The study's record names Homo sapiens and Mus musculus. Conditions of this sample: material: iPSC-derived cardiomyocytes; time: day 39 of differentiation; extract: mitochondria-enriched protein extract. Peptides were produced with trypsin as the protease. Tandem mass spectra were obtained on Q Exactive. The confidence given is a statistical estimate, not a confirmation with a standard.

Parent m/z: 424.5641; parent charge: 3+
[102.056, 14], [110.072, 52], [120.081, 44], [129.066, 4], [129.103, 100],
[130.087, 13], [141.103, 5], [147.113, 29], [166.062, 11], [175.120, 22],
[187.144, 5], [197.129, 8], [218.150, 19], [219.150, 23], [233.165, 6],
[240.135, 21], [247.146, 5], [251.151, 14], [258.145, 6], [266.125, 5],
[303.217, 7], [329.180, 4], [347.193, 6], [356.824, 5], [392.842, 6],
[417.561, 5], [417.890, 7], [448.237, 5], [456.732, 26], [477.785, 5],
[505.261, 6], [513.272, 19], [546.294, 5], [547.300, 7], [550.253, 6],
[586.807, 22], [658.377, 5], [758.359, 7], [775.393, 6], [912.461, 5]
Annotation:
y1: 147.113
y2: 218.150
y3: 347.193
y7: 775.393
y8: 912.461
y8(2+): 456.732
y9(2+): 513.272
y10(2+): 586.807
b2: 247.146
y1-18: 129.103
y1-17: 130.087
y3-18: 329.180
a2: 219.150
int IH: 251.151
int HQ: 266.125
imm E: 102.056
imm H: 110.072
imm F: 120.081
Leading candidate: VFIHQKGDEAK
How sure: 99%
Modifications: none | Formula: C57H90N16O17 | Intensity explained: 71% | Cleavages seen: 7 of 10 | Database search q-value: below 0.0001 | Organism: Homo sapiens | Neutral mass: 1270.670 Da | Order taken from the database: Q5-D8